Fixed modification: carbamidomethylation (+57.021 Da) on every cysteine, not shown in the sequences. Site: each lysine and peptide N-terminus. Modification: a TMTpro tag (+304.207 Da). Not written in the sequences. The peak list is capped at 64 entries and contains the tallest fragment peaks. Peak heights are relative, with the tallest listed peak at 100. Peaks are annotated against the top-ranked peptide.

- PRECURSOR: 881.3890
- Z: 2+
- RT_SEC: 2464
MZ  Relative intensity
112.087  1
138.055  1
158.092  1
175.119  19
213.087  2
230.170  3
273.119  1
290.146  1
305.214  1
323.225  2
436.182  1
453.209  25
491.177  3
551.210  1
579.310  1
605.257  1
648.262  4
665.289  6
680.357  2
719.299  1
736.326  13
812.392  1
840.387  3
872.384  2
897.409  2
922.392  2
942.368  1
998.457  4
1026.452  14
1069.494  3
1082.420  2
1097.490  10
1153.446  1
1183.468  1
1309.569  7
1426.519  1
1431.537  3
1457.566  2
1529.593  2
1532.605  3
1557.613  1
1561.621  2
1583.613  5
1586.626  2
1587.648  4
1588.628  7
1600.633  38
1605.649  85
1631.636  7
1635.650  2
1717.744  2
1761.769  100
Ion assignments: 175.119 -> y1 | 290.146 -> y2 | 453.209 -> y3 | 665.289 -> y5 | 736.326 -> y6 | 922.392 -> y8 | 1082.420 -> y9 | 1183.468 -> y10 | 579.310 -> b2 | 680.357 -> b3 | 840.387 -> b4 | 897.409 -> b5 | 1026.452 -> b6 | 1097.490 -> b7 | 1309.569 -> b9 | 1587.648 -> b11 | 158.092 -> y1-NH3 | 273.119 -> y2-NH3 | 436.182 -> y3-NH3 | 551.210 -> y4-NH3 | 648.262 -> y5-NH3 | 719.299 -> y6-NH3 | 812.392 -> a4 | 998.457 -> a6 | 1069.494 -> a7 | 872.384 -> precursor-H2O 2+ | 1761.769 -> precursor | 491.177 -> internal PDYD | 112.087 -> immonium R-NH3 | 305.214 -> cleaved tag
Potential peptides:
- Q[Ammonia-loss]YTCGEAPDYDR	0.75
Neutral mass: 1760.763 Da

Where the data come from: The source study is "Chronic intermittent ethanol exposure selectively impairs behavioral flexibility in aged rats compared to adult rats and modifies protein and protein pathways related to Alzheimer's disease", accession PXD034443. The sample under study is from Rattus norvegicus. The sample: material: hippocampus; time: young adult (8 weeks old at start); tmt mix: ethanol gavage and water gavage rats; fraction: 13. The sample was digested using trypsin. Which instrument? Q Exactive HF.